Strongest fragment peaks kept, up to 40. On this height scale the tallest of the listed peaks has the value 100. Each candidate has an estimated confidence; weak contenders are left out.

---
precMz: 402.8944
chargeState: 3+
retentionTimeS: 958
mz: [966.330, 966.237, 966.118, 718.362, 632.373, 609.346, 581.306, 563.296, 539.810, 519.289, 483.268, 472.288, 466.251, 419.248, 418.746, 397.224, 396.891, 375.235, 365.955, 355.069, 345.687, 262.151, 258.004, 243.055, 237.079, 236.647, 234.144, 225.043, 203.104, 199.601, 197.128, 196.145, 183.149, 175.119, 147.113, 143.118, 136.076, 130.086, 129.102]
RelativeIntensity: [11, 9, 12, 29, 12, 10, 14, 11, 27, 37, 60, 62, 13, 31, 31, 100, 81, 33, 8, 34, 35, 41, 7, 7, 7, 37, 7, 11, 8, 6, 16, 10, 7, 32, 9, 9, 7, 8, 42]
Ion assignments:
ion	m/z
y1	175.12
y2	262.15
y3	375.24
y4	472.29
y4^2	236.65
y5	609.35
y7^2	418.75
y8^2	483.27
y9^2	539.81
b5-NH3	581.31
b6-NH3	718.36
parent-H2O^3	396.89
parent-H2O^3 isotope	397.22
y7^2 isotope	419.25
Best candidate: QLEARHPISR 99%
Calculated monoisotopic mass: 1205.6629 Da | Mass error: -1.3 ppm | Cleavages seen: 8 of 9 | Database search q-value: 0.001 | Species: Spironucleus salmonicida | Measured neutral mass: 1205.661 Da | Residues the ladder does not order: A4-R5

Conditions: Material from Spironucleus salmonicida was analysed. Native anti-HA co-immunoprecipitation from wild-type and HA-CHC transgenic S. salmonicida trophozoites without cross-linking; SDS-PAGE, Instant blue staining, in-gel trypsin digestion; label-free LC-MS/MS on Orbitrap Fusion Lumos; Scaffold spectral-count filtering. Protein digestion was performed with trypsin. Which instrument? Orbitrap Fusion Lumos.